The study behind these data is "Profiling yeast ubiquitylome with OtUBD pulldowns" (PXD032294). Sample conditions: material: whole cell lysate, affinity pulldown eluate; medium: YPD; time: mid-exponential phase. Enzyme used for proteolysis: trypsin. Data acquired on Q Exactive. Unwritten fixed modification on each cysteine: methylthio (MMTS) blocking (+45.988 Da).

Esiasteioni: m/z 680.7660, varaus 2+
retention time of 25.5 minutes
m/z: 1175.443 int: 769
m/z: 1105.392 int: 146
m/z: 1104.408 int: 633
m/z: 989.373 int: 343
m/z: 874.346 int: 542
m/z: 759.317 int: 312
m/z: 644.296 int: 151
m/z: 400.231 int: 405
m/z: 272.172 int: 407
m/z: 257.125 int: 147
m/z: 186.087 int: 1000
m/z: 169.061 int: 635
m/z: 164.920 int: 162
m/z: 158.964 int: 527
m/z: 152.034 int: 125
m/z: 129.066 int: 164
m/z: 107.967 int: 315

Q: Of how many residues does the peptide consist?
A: Peptide length = 12 residues.

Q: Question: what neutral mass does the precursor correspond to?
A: Evaluating 2 × (m/z − 1.00728) gives 1359.517 Da.

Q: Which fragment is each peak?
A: y2+ +PR at 272.172, y3+ +Q at 400.231, y5+ +ED at 644.296, y6+ +D at 759.317, y7+ +D at 874.346, y8+ +D at 989.373, y9+ +D at 1104.408, y10+ +A at 1175.443, b2+ +GQ at 186.087, b3+ +A at 257.125, b2-NH3+ at 169.061

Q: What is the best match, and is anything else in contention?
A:
  GQADDDDEDQPR: 99%